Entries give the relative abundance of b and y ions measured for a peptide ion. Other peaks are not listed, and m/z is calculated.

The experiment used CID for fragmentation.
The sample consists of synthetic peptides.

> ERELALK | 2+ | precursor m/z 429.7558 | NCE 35
-----
729.462 | 2.3 [y6]
712.399 | 100.0 [b6]
599.315 | 49.6 [b5]
573.361 | 8.5 [y5]
528.278 | 8.3 [b4]
444.318 | 5.3 [y4]
415.194 | 7.4 [b3]
365.235 | 63.2 [y6 2+]
356.703 | 1.7 [b6 2+]
331.234 | 7.2 [y3]
300.161 | 0.8 [b5 2+]
287.184 | 2.6 [y5 2+]
286.151 | 5.4 [b2]
264.642 | 0.3 [b4 2+]
260.197 | 14.0 [y2]
222.663 | 0.1 [y4 2+]
147.113 | 23.8 [y1]
-----

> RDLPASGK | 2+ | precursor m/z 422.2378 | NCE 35
-----
697.363 | 38.1 [b7]
687.367 | 3.9 [y7]
640.341 | 31.9 [b6]
572.340 | 13.9 [y6]
553.309 | 33.8 [b5]
482.272 | 2.5 [b4]
459.256 | 14.7 [y5]
385.219 | 21.6 [b3]
362.203 | 4.9 [y4]
344.187 | 100.0 [y7 2+]
320.674 | 3.3 [b6 2+]
291.166 | 20.9 [y3]
286.674 | 0.9 [y6 2+]
272.135 | 17.2 [b2]
241.640 | 2.0 [b4 2+]
230.132 | 0.2 [y5 2+]
204.134 | 14.8 [y2]
147.113 | 11.8 [y1]
-----

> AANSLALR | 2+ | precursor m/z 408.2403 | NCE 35
-----
744.436 | 2.0 [y7]
673.399 | 72.5 [y6]
641.362 | 7.3 [b7]
559.356 | 31.5 [y5]
528.278 | 11.5 [b6]
472.324 | 33.3 [y4]
457.241 | 46.9 [b5]
372.722 | 5.7 [y7 2+]
359.240 | 100.0 [y3]
344.156 | 16.8 [b4]
337.203 | 44.1 [y6 2+]
288.203 | 19.4 [y2]
280.182 | 0.4 [y5 2+]
257.124 | 11.3 [b3]
175.119 | 11.3 [y1]
143.081 | 17.9 [b2]
-----

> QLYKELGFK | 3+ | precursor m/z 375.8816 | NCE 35
-----
884.488 | 0.3 [y7]
775.435 | 0.1 [b6]
662.351 | 0.6 [b5]
593.329 | 2.5 [y5]
533.308 | 1.8 [b4]
499.289 | 12.0 [y8 2+]
490.266 | 6.0 [b8 2+]
464.287 | 10.8 [y4]
442.747 | 51.8 [y7 2+]
416.732 | 1.9 [b7 2+]
405.213 | 1.6 [b3]
388.221 | 9.4 [b6 2+]
361.216 | 33.6 [y6 2+]
351.203 | 100.0 [y3]
331.679 | 1.8 [b5 2+]
297.168 | 3.1 [y5 2+]
294.181 | 4.5 [y2]
267.158 | 1.7 [b4 2+]
242.150 | 5.8 [b2]
232.647 | 4.0 [y4 2+]
176.105 | 0.8 [y3 2+]
147.113 | 4.9 [y1]
-----

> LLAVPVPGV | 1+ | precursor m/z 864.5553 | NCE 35
-----
751.471 | 1.4 [y8]
747.476 | 20.2 [b8]
690.455 | 5.1 [b7]
638.387 | 8.7 [y7]
593.402 | 100.0 [b6]
567.350 | 17.8 [y6]
494.334 | 41.3 [b5]
468.282 | 66.3 [y5]
397.281 | 9.9 [b4]
371.229 | 12.4 [y4]
298.213 | 4.6 [b3]
272.160 | 37.2 [y3]
-----

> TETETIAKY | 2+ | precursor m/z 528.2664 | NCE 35
-----
954.478 | 0.9 [y8]
874.452 | 47.4 [b8]
825.435 | 100.0 [y7]
746.357 | 25.0 [b7]
724.388 | 12.5 [y6]
675.320 | 16.2 [b6]
595.345 | 13.9 [y5]
562.235 | 3.5 [b5]
494.297 | 8.3 [y4]
477.743 | 0.6 [y8 2+]
461.188 | 4.0 [b4]
437.729 | 16.8 [b8 2+]
413.221 | 2.4 [y7 2+]
381.213 | 18.5 [y3]
332.145 | 5.1 [b3]
310.176 | 19.7 [y2]
298.176 | 0.1 [y5 2+]
231.098 | 37.8 [b2]
182.081 | 24.3 [y1]
-----

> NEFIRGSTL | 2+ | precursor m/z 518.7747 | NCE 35
-----
922.499 | 0.7 [y8]
905.448 | 8.7 [b8]
804.400 | 16.4 [b7]
793.457 | 100.0 [y7]
717.368 | 1.9 [b6]
660.346 | 14.9 [b5]
646.388 | 44.5 [y6]
533.304 | 35.6 [y5]
504.245 | 14.8 [b4]
461.753 | 4.0 [y8 2+]
453.227 | 14.2 [b8 2+]
402.704 | 0.9 [b7 2+]
397.232 | 4.1 [y7 2+]
391.161 | 39.1 [b3]
377.203 | 2.5 [y4]
359.188 | 5.1 [b6 2+]
320.182 | 0.5 [y3]
267.156 | 0.1 [y5 2+]
244.093 | 36.0 [b2]
233.150 | 10.9 [y2]
-----

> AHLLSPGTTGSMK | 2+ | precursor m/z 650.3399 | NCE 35
-----
1153.567 | 5.6 [b12]
1091.577 | 91.2 [y11]
1022.527 | 2.9 [b11]
978.492 | 99.7 [y10]
935.495 | 1.4 [b10]
878.473 | 2.3 [b9]
865.408 | 99.4 [y9]
778.376 | 100.0 [y8]
777.425 | 2.9 [b8]
681.324 | 5.4 [y7]
676.378 | 1.0 [b7]
624.302 | 9.6 [y6]
614.821 | 18.3 [y12 2+]
577.287 | 0.2 [b12 2+]
546.292 | 0.5 [y11 2+]
523.254 | 18.5 [y5]
522.303 | 50.0 [b5]
511.767 | 1.3 [b11 2+]
489.750 | 0.7 [y10 2+]
468.251 | 1.6 [b10 2+]
435.271 | 39.2 [b4]
433.208 | 2.7 [y9 2+]
422.207 | 2.8 [y4]
389.692 | 0.8 [y8 2+]
389.216 | 0.8 [b8 2+]
365.185 | 1.8 [y3]
341.165 | 1.5 [y7 2+]
322.187 | 88.7 [b3]
310.182 | 1.5 [b6 2+]
278.153 | 1.8 [y2]
209.103 | 40.9 [b2]
-----

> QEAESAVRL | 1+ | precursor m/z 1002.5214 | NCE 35
-----
874.463 | 2.4 [y8]
871.427 | 42.6 [b8]
745.420 | 100.0 [y7]
715.326 | 2.5 [b7]
674.383 | 1.7 [y6]
616.257 | 1.6 [b6]
545.341 | 60.2 [y5]
545.220 | 60.2 [b5]
458.309 | 6.2 [y4]
458.188 | 6.2 [b4]
387.271 | 2.8 [y3]
-----

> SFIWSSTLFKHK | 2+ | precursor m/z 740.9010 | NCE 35
-----
1393.763 | 0.2 [y11]
1334.689 | 3.7 [b11]
1246.694 | 10.6 [y10]
1197.630 | 9.9 [b10]
1133.610 | 70.9 [y9]
1069.535 | 11.0 [b9]
947.531 | 100.0 [y8]
922.467 | 6.0 [b8]
860.499 | 48.5 [y7]
809.383 | 4.6 [b7]
773.467 | 22.9 [y6]
708.335 | 29.2 [b6]
697.385 | 16.2 [y11 2+]
672.419 | 19.0 [y5]
667.848 | 24.3 [b11 2+]
623.851 | 71.2 [y10 2+]
621.303 | 10.0 [b5]
599.319 | 4.0 [b10 2+]
567.309 | 56.1 [y9 2+]
559.335 | 49.8 [y4]
534.271 | 21.7 [b4]
474.269 | 4.0 [y8 2+]
412.267 | 10.8 [y3]
387.237 | 3.4 [y6 2+]
348.192 | 20.5 [b3]
284.172 | 25.3 [y2]
235.108 | 19.5 [b2]
-----

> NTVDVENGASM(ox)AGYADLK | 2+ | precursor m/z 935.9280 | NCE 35
-----
1724.743 | 11.3 [b17]
1655.758 | 3.8 [y16]
1611.659 | 19.4 [b16]
1556.690 | 39.2 [y15]
1496.632 | 24.5 [b15]
1441.663 | 18.6 [y14]
1425.595 | 31.8 [b14]
1342.594 | 79.9 [y13]
1262.532 | 10.9 [b13]
1213.552 | 75.3 [y12]
1205.510 | 27.7 [b12]
1134.473 | 13.4 [b11]
1099.509 | 65.0 [y11]
1042.487 | 20.5 [y10]
987.438 | 7.9 [b10]
971.450 | 100.0 [y9]
900.406 | 32.7 [b9]
884.418 | 40.1 [y8]
878.907 | 6.2 [y17 2+]
829.369 | 8.9 [b8]
828.383 | 34.1 [y16 2+]
772.347 | 18.5 [b7]
737.383 | 55.1 [y7]
666.346 | 63.7 [y6]
658.304 | 13.0 [b6]
609.324 | 27.6 [y5]
607.280 | 2.2 [y12 2+]
529.262 | 19.3 [b5]
486.229 | 3.3 [y9 2+]
446.261 | 43.5 [y4]
430.193 | 12.5 [b4]
375.224 | 22.4 [y3]
315.166 | 3.7 [b3]
260.197 | 0.4 [y2]
-----

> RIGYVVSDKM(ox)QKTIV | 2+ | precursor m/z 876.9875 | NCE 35
-----
1596.867 | 0.4 [y14]
1426.761 | 0.2 [y12]
1421.757 | 1.2 [b12]
1293.662 | 0.9 [b11]
1263.698 | 0.4 [y11]
1165.603 | 6.1 [b10]
1164.629 | 0.9 [y10]
1065.561 | 4.1 [y9]
1018.568 | 9.1 [b9]
978.529 | 1.1 [y8]
890.473 | 45.6 [b8]
863.502 | 14.3 [y7]
818.448 | 100.0 [b14 2+]
775.446 | 6.2 [b7]
761.906 | 19.5 [b13 2+]
742.395 | 15.3 [y13 2+]
735.407 | 6.8 [y6]
713.884 | 1.7 [y12 2+]
711.382 | 58.0 [b12 2+]
688.414 | 14.7 [b6]
647.335 | 4.4 [b11 2+]
632.352 | 6.3 [y11 2+]
589.346 | 7.7 [b5]
588.372 | 1.9 [y5]
583.305 | 1.1 [b10 2+]
533.284 | 0.9 [y9 2+]
490.277 | 3.1 [b4]
460.313 | 2.1 [y4]
432.255 | 0.6 [y7 2+]
388.227 | 0.9 [b7 2+]
327.214 | 0.9 [b3]
270.192 | 0.2 [b2]
-----

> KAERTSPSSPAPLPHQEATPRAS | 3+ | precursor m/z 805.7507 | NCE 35
-----
1742.882 | 0.4 [y17]
1645.829 | 0.3 [y16]
1558.797 | 0.6 [y15]
1556.818 | 1.0 [b15]
1471.765 | 2.1 [y14]
1419.759 | 0.5 [b14]
1374.712 | 0.9 [y13]
1322.706 | 60.7 [b13]
1303.675 | 23.9 [y12]
1206.623 | 6.5 [y11]
1155.601 | 1.8 [b22 2+]
1144.075 | 10.6 [y22 2+]
1112.569 | 69.0 [b11]
1108.556 | 2.4 [y21 2+]
1093.538 | 100.0 [y10]
1044.035 | 11.1 [y20 2+]
1041.532 | 2.5 [b10]
996.486 | 18.4 [y9]
993.506 | 30.5 [b19 2+]
944.480 | 16.3 [b9]
942.982 | 12.7 [b18 2+]
915.461 | 4.7 [y18 2+]
907.463 | 24.8 [b17 2+]
871.945 | 5.0 [y17 2+]
859.427 | 52.2 [y8]
857.448 | 4.2 [b8]
842.942 | 31.2 [b16 2+]
823.418 | 4.2 [y16 2+]
779.902 | 25.6 [y15 2+]
778.913 | 31.6 [b15 2+]
736.386 | 29.8 [y14 2+]
731.368 | 50.2 [y7]
687.860 | 9.0 [y13 2+]
673.363 | 11.2 [b6]
661.857 | 48.9 [b13 2+]
652.341 | 88.7 [y12 2+]
605.315 | 26.1 [b12 2+]
603.815 | 5.0 [y11 2+]
602.326 | 28.5 [y6]
586.331 | 3.3 [b5]
556.788 | 25.6 [b11 2+]
547.273 | 77.9 [y10 2+]
531.289 | 19.2 [y5]
521.270 | 8.6 [b10 2+]
498.746 | 18.4 [y9 2+]
485.283 | 7.6 [b4]
472.743 | 8.9 [b9 2+]
430.241 | 25.4 [y4]
430.217 | 25.4 [y8 2+]
429.227 | 1.5 [b8 2+]
385.711 | 3.1 [b7 2+]
366.188 | 1.3 [y7 2+]
337.185 | 1.1 [b6 2+]
333.188 | 1.9 [y3]
329.182 | 3.6 [b3]
266.148 | 2.2 [y5 2+]
-----

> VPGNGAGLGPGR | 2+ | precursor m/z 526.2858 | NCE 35
-----
952.496 | 2.0 [y11]
877.453 | 0.3 [b11]
855.443 | 13.3 [y10]
820.431 | 0.4 [b10]
798.422 | 2.9 [y9]
723.378 | 0.9 [b9]
684.379 | 6.8 [y8]
666.357 | 1.8 [b8]
627.357 | 3.3 [y7]
556.320 | 9.6 [y6]
553.273 | 0.4 [b7]
499.299 | 2.7 [y5]
496.251 | 1.2 [b6]
476.752 | 100.0 [y11 2+]
428.225 | 0.5 [y10 2+]
425.214 | 1.0 [b5]
399.714 | 0.3 [y9 2+]
386.215 | 12.2 [y4]
368.193 | 2.1 [b4]
342.693 | 0.2 [y8 2+]
329.193 | 2.6 [y3]
314.182 | 0.1 [y7 2+]
254.150 | 0.5 [b3]
232.140 | 0.2 [y2]
197.128 | 1.7 [b2]
175.119 | 0.4 [y1]
-----